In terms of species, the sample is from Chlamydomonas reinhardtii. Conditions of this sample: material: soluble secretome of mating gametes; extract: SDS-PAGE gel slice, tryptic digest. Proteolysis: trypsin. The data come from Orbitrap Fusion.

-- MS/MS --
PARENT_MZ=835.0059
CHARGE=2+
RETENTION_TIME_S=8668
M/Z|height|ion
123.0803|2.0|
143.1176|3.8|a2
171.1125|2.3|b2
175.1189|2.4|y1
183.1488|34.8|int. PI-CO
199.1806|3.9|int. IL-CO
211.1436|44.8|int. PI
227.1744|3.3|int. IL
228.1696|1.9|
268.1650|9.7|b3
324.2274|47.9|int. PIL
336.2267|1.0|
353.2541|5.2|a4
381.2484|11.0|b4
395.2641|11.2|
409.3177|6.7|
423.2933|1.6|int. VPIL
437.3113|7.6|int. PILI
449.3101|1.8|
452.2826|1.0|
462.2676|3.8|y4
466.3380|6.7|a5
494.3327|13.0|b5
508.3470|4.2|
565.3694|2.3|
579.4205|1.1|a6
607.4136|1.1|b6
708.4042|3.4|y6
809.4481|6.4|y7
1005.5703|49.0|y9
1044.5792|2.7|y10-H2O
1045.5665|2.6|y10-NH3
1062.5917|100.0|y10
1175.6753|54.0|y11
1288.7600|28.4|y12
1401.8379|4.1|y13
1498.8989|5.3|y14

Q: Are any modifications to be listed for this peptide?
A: Modifications to report: none.

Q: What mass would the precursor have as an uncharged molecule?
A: (m/z − 1.00728) × 2 = 1667.997 Da.

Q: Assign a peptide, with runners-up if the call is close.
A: AVPILIGPVTFVSLSR
Confidence: 99%
Not ruled out: none

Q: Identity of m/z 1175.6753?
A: m/z 1175.6753 is y11: the last 11 residues (IGPVTFVSLSR), charge 1+.

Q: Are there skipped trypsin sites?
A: None present.

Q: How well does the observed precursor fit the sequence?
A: The theoretical value, m/z 835.0060, yields a relative error of -0.1 ppm.

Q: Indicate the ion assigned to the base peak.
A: What appears at m/z 1062.5917 is y10, namely the last 10 residues (GPVTFVSLSR), charge 1+.